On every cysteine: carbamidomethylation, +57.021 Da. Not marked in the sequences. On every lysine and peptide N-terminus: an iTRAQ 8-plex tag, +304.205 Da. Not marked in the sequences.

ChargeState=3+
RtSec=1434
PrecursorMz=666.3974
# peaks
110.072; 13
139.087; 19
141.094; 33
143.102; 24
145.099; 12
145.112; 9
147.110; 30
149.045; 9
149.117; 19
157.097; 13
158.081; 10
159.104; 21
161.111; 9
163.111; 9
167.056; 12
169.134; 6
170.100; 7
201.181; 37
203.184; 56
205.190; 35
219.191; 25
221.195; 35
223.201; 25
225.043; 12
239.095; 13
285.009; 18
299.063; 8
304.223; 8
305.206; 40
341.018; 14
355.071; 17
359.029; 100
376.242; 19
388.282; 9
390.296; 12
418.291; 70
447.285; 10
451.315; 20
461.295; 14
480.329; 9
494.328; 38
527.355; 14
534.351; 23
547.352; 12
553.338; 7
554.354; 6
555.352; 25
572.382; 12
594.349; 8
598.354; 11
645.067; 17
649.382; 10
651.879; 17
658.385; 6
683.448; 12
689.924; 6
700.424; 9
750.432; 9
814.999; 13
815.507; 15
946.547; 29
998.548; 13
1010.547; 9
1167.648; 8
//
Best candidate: LHKPVTDM[Oxidation]K
Certainty: 98%
Intensity explained: 25% | Bond coverage: 5 of 8 | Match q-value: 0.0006
Explained peaks: 451.315 is y1; 598.354 is y2; 1010.547 is y6; 418.291 is b1; 555.352 is b2; 494.328 is b3²⁺; 700.424 is b7²⁺; 534.351 is y2-CH4SO; 649.382 is y3-CH4SO; 946.547 is y6-CH4SO; 390.296 is a1; 527.355 is a2; 645.067 is precursor-CH4SO³⁺; 110.072 is H immonium

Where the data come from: The sample originates from Sus scrofa domesticus. Sample details: run type: fraction series; strain: Duroc x Landrace x Large White crossbred; material: longissimus dorsi skeletal muscle; multiplexed diets: control (1.31% lysine), lysine deficiency (0.83% lysine), lysine rescue, pooled reference; fraction: 14. Enzymatic digestion was performed using trypsin. Mass spectrometer Orbitrap Fusion, fragmentation HCD.